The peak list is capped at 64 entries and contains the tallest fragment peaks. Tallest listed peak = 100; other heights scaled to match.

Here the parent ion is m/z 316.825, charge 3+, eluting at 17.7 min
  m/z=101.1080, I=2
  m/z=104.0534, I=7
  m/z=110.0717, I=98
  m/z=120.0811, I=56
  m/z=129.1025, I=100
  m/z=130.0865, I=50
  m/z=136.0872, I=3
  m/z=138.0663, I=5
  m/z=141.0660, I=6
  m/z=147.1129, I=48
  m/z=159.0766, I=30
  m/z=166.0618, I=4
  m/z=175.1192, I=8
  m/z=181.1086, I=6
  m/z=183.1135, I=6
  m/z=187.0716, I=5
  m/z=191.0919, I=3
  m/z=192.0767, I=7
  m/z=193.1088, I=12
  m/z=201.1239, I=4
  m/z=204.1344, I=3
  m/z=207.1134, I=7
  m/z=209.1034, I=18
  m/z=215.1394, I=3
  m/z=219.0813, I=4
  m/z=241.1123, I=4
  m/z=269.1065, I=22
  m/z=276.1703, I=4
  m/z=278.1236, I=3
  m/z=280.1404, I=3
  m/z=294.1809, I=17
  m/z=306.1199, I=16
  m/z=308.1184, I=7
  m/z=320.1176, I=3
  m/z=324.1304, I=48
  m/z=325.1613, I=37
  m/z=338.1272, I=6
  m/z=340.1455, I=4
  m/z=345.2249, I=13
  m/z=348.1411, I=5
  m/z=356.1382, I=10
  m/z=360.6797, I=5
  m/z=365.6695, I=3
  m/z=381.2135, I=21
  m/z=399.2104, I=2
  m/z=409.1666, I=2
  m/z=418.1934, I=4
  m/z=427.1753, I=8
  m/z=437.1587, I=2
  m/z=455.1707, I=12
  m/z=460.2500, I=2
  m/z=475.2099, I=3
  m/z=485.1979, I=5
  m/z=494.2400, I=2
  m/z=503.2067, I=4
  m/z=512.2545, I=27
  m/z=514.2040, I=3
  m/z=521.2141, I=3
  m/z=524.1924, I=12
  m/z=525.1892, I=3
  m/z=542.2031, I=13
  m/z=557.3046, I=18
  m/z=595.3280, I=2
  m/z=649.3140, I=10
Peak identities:
y1-H2O: 129.1025
imm H: 110.0717
imm F: 120.0811
y1-NH3: 130.0865
y1: 147.1129
int(DAH): 324.1304
y5++: 325.1613
int(DA-CO): 159.0766
y4: 512.2545
int(HM): 269.1065
y3: 381.2135
int(AH): 209.1034
y2: 294.1809
int(DAHM): 455.1707
int(HMS): 356.1382
y5: 649.3140
int(AHMS): 427.1753
imm M: 104.0534
int(AH-CO): 181.1086
int(HMS-H2O): 338.1272
y6++: 360.6797
int(DA): 187.0716
int(AHM): 340.1455
y2-H2O: 276.1703
int(HM-CO): 241.1123
int(MS): 219.0813
y7++: 418.1934
int(HMSF): 503.2067
a2: 201.1239
imm K: 101.1080
y4-H2O: 494.2400
Candidates, best first:
#1 LDAHMSFK (99%)
Modified residues: none | Molecular formula: C42H65N11O12S | Bond coverage: 7 of 7 | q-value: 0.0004 | Neutral mass: 947.453 Da

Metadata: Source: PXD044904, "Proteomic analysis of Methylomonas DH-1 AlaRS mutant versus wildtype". The biological source of the sample is Methylomonas sp. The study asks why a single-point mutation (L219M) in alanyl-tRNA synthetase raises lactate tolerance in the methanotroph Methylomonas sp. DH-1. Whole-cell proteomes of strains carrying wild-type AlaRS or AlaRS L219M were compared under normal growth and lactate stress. Sample conditions: strain: DH-1; material: cells; medium: nitrate mineral salts medium with 20% methane. Peptides were produced with trypsin as the protease. Instrument and fragmentation method: Q Exactive Plus, HCD.